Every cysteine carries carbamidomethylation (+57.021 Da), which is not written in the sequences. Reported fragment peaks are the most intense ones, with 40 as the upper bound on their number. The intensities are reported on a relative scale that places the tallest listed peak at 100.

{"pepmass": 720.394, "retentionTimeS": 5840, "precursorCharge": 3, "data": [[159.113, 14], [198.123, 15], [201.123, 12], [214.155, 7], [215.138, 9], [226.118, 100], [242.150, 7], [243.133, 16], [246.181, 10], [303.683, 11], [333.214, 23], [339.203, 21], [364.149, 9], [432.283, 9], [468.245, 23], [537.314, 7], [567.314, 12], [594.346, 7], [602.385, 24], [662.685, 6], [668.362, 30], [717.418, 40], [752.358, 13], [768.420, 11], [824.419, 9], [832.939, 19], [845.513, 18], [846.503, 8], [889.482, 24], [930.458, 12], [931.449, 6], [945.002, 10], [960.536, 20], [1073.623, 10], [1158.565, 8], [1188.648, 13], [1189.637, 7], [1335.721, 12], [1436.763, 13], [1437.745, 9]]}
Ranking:
1. GVPQIEVTFDIDKN[Deamidated]GIVSVK | confident, 99%
Elemental formula: C97H159N23O32
Share of listed intensity explained: 83%
Cleavages seen: 14 of 19
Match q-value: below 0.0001
Marked peaks:
PQ internal: 226.118
y7: 717.418
y12^2: 668.362
y6: 602.385
y16^2: 889.482
PQIE internal: 468.245
y3: 333.214
PQI internal: 339.203
y9: 960.536
y15^2: 832.939
y8: 845.513
IE internal: 243.133
PQ-CO internal: 198.123
y11: 1188.648
y13: 1436.763
PQIEV internal: 567.314
VT internal: 201.123
y12: 1335.721
y14^2: 768.420
y17-NH3^2: 945.002
y10: 1073.623
y2: 246.181
TFD internal: 364.149
IE-CO internal: 215.138
y4: 432.283
QI-CO internal: 214.155
y10^2: 537.314
QI internal: 242.150

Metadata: Organism(s): Streptococcus mutans serotype C. Recorded for this sample: material: cytoplasmic membrane; medium: Terleckyj defined medium; genotype: wild type. For digestion, trypsin was used. The mass spectrometer used for acquisition was Q Exactive HF.